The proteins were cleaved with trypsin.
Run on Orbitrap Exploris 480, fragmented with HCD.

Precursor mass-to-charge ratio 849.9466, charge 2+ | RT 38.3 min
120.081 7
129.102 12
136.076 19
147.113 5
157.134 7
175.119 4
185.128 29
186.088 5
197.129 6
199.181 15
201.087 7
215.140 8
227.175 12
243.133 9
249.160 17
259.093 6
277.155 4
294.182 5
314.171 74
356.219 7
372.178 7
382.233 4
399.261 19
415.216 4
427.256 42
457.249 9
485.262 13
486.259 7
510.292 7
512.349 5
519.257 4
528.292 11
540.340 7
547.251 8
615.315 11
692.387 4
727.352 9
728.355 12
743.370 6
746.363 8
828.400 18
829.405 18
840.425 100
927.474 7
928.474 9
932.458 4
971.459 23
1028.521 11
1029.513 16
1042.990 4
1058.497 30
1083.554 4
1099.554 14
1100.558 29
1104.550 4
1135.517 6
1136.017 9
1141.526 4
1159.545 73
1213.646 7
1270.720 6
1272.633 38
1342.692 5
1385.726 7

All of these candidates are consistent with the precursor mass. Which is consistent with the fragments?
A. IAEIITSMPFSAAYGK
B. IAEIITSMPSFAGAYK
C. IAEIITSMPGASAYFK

Option: C; peptide: IAEIITSMPGASAYFK. b and y ions matched in the spectrum: 12 for A, 12 for B and 15 for C.

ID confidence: 99%
Fragment annotation: 120.081 = imm F | 129.102 = y1-H2O+ | 136.076 = imm Y | 147.113 = y1+ | 157.134 = a2+ | 185.128 = b2+ | 197.129 = int IT-H2O | 199.181 = int II-CO | 201.087 = int AE | 215.140 = int IT | 227.175 = int II | 243.133 = int EI | 277.155 = y2-NH3+ | 294.182 = y2+ | 314.171 = b3+ | 356.219 = int EII | 399.261 = a4+ | 427.256 = b4+ | 457.249 = y3+ | 540.340 = b5+ | 547.251 = int PGASAY | 615.315 = y5+ | 743.370 = y7+ | 840.425 = y8+ | 971.459 = y9+ | 1058.497 = y10+ | 1141.526 = y11-H2O+ | 1159.545 = y11+ | 1272.633 = y12+ | 1385.726 = y13+